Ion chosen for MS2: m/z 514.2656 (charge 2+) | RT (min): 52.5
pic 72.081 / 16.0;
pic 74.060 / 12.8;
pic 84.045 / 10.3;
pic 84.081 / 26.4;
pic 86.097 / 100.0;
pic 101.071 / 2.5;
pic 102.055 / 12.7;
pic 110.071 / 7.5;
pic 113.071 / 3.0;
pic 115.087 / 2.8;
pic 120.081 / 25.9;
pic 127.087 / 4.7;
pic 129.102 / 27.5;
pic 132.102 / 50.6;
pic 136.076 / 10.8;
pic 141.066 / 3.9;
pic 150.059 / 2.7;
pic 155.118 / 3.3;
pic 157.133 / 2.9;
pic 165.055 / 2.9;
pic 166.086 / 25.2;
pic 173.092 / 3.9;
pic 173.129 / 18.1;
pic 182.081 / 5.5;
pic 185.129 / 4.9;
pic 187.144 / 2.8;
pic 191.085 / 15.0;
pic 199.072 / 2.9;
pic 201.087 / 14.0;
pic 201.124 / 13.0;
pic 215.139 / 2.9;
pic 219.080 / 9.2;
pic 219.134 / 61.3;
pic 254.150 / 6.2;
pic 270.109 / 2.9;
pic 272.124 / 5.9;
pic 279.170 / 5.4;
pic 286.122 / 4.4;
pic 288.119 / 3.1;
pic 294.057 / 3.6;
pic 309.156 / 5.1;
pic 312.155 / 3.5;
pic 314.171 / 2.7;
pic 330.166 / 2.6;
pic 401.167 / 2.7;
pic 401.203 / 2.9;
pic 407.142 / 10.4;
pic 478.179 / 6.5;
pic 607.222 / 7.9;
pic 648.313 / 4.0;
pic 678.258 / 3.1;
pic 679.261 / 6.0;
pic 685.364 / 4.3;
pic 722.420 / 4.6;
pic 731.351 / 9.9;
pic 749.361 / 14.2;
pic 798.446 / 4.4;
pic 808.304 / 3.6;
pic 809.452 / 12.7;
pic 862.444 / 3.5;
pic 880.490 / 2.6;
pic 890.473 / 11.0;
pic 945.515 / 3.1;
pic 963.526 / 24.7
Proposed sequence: M[Oxidation]ASSRVTLF
How sure: 0.99
Other possibilities: none close
Mods: oxidation on M1
Formula: C44H74N12O14S
Precursor error: -0.2 ppm
Explained intensity: 39%
Cleavages seen: 6 of 8
Precursor neutral mass: 1026.517 Da
Peak assignments: imm V = 72.081, imm T = 74.060, imm L/I = 86.097, imm F = 120.081, y1 = 166.086, a2 = 191.085, b2 = 219.080, y2 = 279.170, b6 = 648.313, b7-CH4SO = 685.364, y6 = 722.420, b7-H2O = 731.351, b7 = 749.361, b8-CH4SO = 798.446, y7 = 809.452, b8 = 862.444, y8 = 880.490

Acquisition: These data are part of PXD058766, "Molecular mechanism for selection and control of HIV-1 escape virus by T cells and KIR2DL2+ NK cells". Species in the dataset: Homo sapiens and Human immunodeficiency virus 1. Conditions of this sample: strain: CD4.221-C*12:02; material: B lymphoblastoid cells; treatment: HIV-1 NL4-3 PolV472A infection; genotype: virus Pol V472A mutant; time: 3 days post infection; extract: HLA class I peptides (W6/32 immunoprecipitation); fraction: even fraction pool. The samples were not digested with a protease. These spectra were measured on Q Exactive HF.